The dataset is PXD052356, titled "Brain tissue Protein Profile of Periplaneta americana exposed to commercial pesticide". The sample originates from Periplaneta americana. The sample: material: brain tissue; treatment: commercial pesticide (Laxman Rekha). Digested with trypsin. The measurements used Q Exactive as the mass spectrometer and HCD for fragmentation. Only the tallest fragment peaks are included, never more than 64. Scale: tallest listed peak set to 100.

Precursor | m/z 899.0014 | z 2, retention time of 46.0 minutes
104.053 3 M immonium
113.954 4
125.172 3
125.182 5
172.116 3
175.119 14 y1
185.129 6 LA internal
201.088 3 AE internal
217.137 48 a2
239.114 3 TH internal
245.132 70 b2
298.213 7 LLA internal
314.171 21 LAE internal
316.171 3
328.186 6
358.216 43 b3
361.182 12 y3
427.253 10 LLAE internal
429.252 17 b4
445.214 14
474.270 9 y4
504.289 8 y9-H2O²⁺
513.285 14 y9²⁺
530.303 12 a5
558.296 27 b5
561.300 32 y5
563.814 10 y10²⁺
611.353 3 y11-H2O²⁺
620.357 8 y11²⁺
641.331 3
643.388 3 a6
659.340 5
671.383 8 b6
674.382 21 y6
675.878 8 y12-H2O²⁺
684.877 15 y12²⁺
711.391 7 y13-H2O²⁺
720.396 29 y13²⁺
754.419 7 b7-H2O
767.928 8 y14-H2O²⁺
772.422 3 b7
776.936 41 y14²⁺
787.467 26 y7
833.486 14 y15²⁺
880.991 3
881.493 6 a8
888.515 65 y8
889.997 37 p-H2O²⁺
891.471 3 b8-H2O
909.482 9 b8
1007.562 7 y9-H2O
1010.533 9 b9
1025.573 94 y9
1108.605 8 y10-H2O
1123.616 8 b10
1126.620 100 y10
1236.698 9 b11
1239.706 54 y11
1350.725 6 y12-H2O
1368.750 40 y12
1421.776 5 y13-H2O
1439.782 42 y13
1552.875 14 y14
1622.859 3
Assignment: MLLAELTHTLLSLGER 0.99
Monoisotopic mass: 1795.9866 Da
Share of listed intensity explained: 95%
Bond coverage: 14 of 15
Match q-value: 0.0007
Protein: Myosin light chain alkali (G8XWV3)
Protein's organism: Periplaneta americana
Measured neutral mass: 1795.988 Da
Order taken from the database: G14-E15